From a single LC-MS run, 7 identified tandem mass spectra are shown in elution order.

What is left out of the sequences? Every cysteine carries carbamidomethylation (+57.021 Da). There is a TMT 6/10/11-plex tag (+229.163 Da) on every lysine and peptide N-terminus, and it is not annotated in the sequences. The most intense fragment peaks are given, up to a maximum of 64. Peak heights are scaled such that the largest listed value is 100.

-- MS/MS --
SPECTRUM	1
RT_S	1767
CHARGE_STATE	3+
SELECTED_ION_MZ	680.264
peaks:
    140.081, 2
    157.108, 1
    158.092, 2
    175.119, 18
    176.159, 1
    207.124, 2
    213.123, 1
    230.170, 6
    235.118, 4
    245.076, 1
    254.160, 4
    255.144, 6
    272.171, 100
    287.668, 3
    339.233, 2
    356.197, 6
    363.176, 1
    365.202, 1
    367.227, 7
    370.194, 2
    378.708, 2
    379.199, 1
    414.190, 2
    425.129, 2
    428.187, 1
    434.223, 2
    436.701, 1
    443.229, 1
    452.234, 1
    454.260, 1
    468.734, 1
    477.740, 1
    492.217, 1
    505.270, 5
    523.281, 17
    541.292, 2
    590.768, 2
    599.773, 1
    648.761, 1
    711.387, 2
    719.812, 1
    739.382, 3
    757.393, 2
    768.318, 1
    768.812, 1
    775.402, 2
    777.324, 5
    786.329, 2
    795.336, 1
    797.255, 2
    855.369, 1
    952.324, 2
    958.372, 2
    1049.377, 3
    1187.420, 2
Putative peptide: HSS(+79.97)PHQS(+79.97)EDEEDPR
Confidence in the match: 0.98
Residues the ladder does not order: S3-H5, S7-D12
Identified fragments: 157.108: y(1)-H2O, 158.092: y(1)-NH3, 175.119: y(1), 207.124: int. PH-CO, 230.170: cleaved tag, 235.118: int. PH, 245.076: int. ED, 254.160: y(2)-H2O, 255.144: y(2)-NH3, 272.171: y(2), 339.233: a(1), 363.176: int. PHQ, 367.227: b(1), 379.199: b(5)-H3PO4++, 428.187: b(5)++, 443.229: b(6)-H3PO4++, 454.260: b(2), 492.217: b(6)++, 523.281: b(3)-H3PO4, 648.761: b(9)-H3PO4++, 757.393: b(5)-H3PO4, 855.369: b(5), 958.372: y(8)-H3PO4

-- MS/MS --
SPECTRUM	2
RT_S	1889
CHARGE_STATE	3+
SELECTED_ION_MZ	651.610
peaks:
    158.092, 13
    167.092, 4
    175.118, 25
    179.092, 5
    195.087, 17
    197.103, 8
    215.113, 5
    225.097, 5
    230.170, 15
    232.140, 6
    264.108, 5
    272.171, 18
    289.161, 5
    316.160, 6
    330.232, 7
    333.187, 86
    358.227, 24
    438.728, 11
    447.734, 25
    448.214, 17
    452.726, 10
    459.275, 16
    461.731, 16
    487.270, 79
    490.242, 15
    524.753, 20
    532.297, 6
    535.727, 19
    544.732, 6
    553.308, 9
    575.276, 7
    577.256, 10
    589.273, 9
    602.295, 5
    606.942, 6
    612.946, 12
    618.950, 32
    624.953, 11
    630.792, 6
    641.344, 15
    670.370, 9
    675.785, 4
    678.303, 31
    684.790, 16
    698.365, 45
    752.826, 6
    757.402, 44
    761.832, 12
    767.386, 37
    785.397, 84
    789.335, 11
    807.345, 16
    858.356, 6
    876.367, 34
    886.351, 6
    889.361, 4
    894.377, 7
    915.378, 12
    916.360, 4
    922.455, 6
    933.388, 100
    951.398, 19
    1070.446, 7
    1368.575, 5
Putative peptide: QEPGGSHGS(+79.97)ETEDTGR
Confidence in the match: 0.99
Residues the ladder does not order: P3-G4
Identified fragments: 158.092: y(1)-NH3, 167.092: int. HG-CO, 175.118: y(1), 195.087: int. HG, 197.103: int. SH-CO, 215.113: y(2)-NH3, 225.097: int. SH, 230.170: cleaved tag, 232.140: y(2), 316.160: y(3)-NH3, 330.232: a(1), 333.187: y(3), 358.227: b(1), 448.214: y(4), 452.726: b(7)-H2O++, 459.275: a(2), 461.731: b(7)++, 487.270: b(2), 490.242: b(8)++, 524.753: b(9)-H3PO4++, 535.727: y(10)-H3PO4++, 577.256: y(5), 589.273: b(10)-H3PO4++, 618.950: precursor-H3PO4+++, 641.344: b(4), 670.370: a(5), 678.303: y(6), 684.790: y(14)-H3PO4++, 698.365: b(5), 757.402: a(6), 761.832: b(13)-H3PO4++, 767.386: b(6)-H2O, 785.397: b(6), 789.335: y(7)-H2O, 807.345: y(7), 876.367: y(8)-H3PO4, 922.455: b(7), 933.388: y(9)-H3PO4, 1070.446: y(10)-H3PO4, 1368.575: y(14)-H3PO4

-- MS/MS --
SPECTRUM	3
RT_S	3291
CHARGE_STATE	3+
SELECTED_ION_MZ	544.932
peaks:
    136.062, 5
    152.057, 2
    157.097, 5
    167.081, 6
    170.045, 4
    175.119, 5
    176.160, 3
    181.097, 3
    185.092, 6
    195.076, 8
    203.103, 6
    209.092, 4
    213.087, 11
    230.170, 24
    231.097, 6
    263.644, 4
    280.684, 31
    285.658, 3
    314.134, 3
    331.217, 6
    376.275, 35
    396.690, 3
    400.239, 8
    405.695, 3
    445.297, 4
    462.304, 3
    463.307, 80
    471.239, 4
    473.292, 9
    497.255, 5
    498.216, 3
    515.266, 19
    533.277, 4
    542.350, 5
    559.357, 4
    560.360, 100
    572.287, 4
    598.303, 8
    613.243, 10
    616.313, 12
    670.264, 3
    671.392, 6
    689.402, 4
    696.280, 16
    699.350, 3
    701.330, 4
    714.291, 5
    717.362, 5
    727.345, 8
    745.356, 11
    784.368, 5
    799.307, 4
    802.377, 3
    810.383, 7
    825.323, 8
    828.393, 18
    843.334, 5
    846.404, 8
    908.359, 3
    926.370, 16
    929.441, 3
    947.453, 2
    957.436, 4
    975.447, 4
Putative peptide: TS(+79.97)DTETEPSK
Confidence in the match: 0.98
Residues the ladder does not order: none
Identified fragments: 157.097: int. PS-CO, 167.081: int. PS-H2O, 185.092: int. PS, 203.103: int. TE-CO, 213.087: int. TE-H2O, 230.170: cleaved tag, 231.097: int. TE, 280.684: y(3)++, 314.134: int. EPS, 331.217: b(1), 376.275: y(1), 400.239: b(2)-H3PO4, 445.297: y(2)-H2O, 463.307: y(2), 498.216: b(2), 515.266: b(3)-H3PO4, 542.350: y(3)-H2O, 560.360: y(3), 613.243: b(3), 616.313: b(4)-H3PO4, 671.392: y(4)-H2O, 689.402: y(4), 696.280: b(4)-H2O, 714.291: b(4), 745.356: b(5)-H3PO4, 825.323: b(5)-H2O, 843.334: b(5), 846.404: b(6)-H3PO4, 926.370: b(6)-H2O, 975.447: b(7)-H3PO4

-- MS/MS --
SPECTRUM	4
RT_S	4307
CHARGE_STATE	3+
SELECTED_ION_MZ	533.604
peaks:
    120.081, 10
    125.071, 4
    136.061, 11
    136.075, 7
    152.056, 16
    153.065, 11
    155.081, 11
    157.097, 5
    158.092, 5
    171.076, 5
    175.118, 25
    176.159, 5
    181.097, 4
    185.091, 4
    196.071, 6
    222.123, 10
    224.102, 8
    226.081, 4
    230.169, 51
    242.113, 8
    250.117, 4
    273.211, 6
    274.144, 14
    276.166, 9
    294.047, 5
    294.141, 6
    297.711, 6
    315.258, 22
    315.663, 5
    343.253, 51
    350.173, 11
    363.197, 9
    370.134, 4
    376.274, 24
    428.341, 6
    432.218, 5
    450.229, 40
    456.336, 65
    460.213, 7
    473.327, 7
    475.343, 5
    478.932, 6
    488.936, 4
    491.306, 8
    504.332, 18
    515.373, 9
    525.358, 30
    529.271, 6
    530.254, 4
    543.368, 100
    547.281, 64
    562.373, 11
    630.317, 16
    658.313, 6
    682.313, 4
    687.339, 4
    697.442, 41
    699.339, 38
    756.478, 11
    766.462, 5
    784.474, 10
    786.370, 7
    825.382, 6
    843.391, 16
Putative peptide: IISPGSST(+79.97)PSSTR
Confidence in the match: 0.95
Residues the ladder does not order: P4-G5, S7-T8
Identified fragments: 155.081: int. PG, 157.097: int. SP-CO, 158.092: y(1)-NH3, 175.118: y(1), 185.091: int. SP, 224.102: int. SPG-H2O, 230.169: cleaved tag, 242.113: int. SPG, 274.144: y(5)++, 276.166: y(2), 315.258: a(1), 315.663: y(6)-H3PO4++, 343.253: b(1), 363.197: y(3), 428.341: a(2), 432.218: y(4)-H2O, 450.229: y(4), 456.336: b(2), 515.373: a(3), 525.358: b(3)-H2O, 529.271: y(5)-H2O, 530.254: y(5)-NH3, 543.368: b(3), 547.281: y(5), 630.317: y(6)-H3PO4, 697.442: b(5), 756.478: a(6), 766.462: b(6)-H2O, 784.474: b(6)

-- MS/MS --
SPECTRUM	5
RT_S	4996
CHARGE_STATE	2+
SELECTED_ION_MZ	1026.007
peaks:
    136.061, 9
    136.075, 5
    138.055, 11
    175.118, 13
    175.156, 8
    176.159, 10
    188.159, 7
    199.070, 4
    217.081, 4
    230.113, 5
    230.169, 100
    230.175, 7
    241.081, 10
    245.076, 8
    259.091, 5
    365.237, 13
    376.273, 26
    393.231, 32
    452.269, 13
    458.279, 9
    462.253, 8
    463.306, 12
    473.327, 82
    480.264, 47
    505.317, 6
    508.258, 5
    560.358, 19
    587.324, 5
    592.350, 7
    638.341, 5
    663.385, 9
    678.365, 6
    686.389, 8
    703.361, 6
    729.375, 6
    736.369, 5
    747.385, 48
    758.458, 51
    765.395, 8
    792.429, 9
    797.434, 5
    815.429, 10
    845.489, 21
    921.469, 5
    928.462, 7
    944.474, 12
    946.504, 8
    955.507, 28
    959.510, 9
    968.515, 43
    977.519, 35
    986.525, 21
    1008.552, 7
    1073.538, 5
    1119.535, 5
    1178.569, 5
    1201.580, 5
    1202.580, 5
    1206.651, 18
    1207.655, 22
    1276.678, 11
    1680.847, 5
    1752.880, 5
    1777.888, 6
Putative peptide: YSPTS(+79.97)PTYSPTSPK
Confidence in the match: 0.98
Residues the ladder does not order: P3-T4, P6-T7, P10-T11
Identified fragments: 136.075: imm. Y, 230.169: cleaved tag, 365.237: a(1), 376.273: y(1), 393.231: b(1), 452.269: a(2), 462.253: b(2)-H2O, 473.327: y(2), 480.264: b(2), 560.358: y(3), 638.341: y(10)-H3PO4++, 678.365: b(4), 747.385: b(5)-H3PO4, 758.458: y(5), 845.489: y(6), 1008.552: y(7), 1206.651: y(9), 1207.655: y(9) M+1

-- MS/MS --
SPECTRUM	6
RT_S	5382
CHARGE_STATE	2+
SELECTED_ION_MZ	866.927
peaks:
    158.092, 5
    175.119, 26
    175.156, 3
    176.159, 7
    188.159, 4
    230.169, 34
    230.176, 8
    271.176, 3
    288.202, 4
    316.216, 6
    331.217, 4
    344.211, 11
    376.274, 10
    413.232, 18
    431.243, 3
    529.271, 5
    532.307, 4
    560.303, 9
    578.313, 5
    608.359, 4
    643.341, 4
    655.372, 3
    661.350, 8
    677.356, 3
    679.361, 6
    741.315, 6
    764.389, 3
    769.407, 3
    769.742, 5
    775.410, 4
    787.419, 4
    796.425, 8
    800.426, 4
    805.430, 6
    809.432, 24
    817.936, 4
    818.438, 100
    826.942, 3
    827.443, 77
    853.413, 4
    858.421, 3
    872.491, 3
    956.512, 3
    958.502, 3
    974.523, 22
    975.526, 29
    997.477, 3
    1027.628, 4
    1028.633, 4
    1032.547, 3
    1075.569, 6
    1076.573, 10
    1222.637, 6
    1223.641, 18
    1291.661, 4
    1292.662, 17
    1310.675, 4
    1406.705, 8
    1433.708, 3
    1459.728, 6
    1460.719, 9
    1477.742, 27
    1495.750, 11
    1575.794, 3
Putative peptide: NS(+79.97)FTPLSSSNTIR
Confidence in the match: 0.95
Residues the ladder does not order: P5-L6, S8-T11
Identified fragments: 158.092: y(1)-NH3, 175.119: y(1), 230.169: cleaved tag, 271.176: y(2)-NH3, 288.202: y(2), 316.216: a(1), 344.211: b(1), 413.232: b(2)-H3PO4, 560.303: b(3)-H3PO4, 661.350: b(4)-H3PO4, 677.356: y(6), 741.315: b(4)-H2O, 764.389: y(7), 817.936: precursor-H3PO4++, 956.512: y(9)-H2O, 974.523: y(9), 1075.569: y(10), 1222.637: y(11), 1291.661: y(12)-H3PO4

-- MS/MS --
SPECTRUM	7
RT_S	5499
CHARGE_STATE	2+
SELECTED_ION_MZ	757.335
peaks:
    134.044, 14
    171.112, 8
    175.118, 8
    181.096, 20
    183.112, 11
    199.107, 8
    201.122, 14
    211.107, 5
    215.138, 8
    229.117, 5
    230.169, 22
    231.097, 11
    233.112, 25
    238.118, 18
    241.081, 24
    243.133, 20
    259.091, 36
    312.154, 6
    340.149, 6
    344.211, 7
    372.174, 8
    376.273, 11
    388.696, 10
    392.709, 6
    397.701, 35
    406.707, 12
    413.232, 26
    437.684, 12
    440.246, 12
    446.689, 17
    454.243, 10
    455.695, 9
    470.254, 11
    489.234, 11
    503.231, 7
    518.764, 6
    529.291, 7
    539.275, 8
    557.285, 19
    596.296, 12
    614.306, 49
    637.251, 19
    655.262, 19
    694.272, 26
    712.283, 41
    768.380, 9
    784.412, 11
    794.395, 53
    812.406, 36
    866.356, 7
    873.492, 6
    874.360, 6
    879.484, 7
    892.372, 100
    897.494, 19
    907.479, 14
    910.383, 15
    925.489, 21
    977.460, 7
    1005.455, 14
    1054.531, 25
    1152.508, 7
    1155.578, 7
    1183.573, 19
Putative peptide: GGS(+79.97)GSGPTIEEVD
Confidence in the match: 0.99
Residues the ladder does not order: G1-G2, S3-S5, P7-T8, I9-E10
Identified fragments: 134.044: y(1), 171.112: int. PT-CO, 181.096: int. PT-H2O, 199.107: int. PT, 201.122: int. EV-CO, 211.107: int. EV-H2O, 215.138: int. TI, 229.117: int. EV, 230.169: cleaved tag, 231.097: int. EE-CO, 233.112: y(2), 241.081: int. EE-H2O, 243.133: int. IE, 259.091: int. EE, 344.211: b(2), 372.174: int. IEE, 413.232: b(3)-H3PO4, 470.254: b(4)-H3PO4, 557.285: b(5)-H3PO4, 614.306: b(6)-H3PO4, 637.251: b(5)-H2O, 655.262: b(5), 694.272: b(6)-H2O, 712.283: b(6), 812.406: b(8)-H3PO4, 892.372: b(8)-H2O, 910.383: b(8), 925.489: b(9)-H3PO4, 1005.455: b(9)-H2O, 1054.531: b(10)-H3PO4, 1152.508: b(10), 1183.573: b(11)-H3PO4

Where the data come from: Sample source (organism): Homo sapiens. Digestion of the proteins employed trypsin. Instrument and fragmentation method: Q Exactive Plus, HCD.